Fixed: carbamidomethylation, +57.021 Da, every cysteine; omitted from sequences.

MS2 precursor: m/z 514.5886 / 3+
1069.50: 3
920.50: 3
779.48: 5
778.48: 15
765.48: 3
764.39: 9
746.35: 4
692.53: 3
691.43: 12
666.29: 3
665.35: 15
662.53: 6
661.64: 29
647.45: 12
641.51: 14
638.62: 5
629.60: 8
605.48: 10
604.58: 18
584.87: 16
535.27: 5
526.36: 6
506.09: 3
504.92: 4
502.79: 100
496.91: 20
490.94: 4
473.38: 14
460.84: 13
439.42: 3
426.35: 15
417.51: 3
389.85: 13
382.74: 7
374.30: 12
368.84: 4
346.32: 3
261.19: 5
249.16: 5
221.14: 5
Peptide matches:
1. TFSAEEVSSMVLNK - 0.99
Mods: none | Formula: C66H108N16O24S | Precursor mass error: -0.2 ppm | Cleavages seen: 7 of 13 | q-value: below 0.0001 | Observed mass: 1540.744 Da | Residues the ladder does not order: T1-F2, S3-E6, S9-M10, N13-K14
What each peak is:
  221.14 a2
  249.16 b2
  261.19 y2
  346.32 y6^2+
  374.30 y3
  382.74 b7^2+
  389.85 y7^2+
  426.35 b8^2+
  439.42 y8^2+
  460.84 b9-18^2+
  473.38 y4
  526.36 b10-18^2+
  535.27 b10^2+
  584.87 b11^2+
  641.51 b12^2+
  647.45 y12^2+
  665.35 b6
  666.29 b6 13C
  691.43 y6
  692.53 y6 13C
  746.35 b7-18
  764.39 b7
  765.48 b7 13C
  778.48 y7
  779.48 y7 13C
  920.50 b9-18
  1069.50 b10

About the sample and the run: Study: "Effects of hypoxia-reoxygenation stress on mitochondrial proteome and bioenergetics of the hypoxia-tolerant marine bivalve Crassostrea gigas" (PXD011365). Species of origin: Magallana gigas. The sample: material: gill mitochondria; extract: phosphoprotein-enriched mitochondrial proteins. Digestion protease: trypsin. The experiment used CID for fragmentation. Fragment tolerance: 0.5 m/z.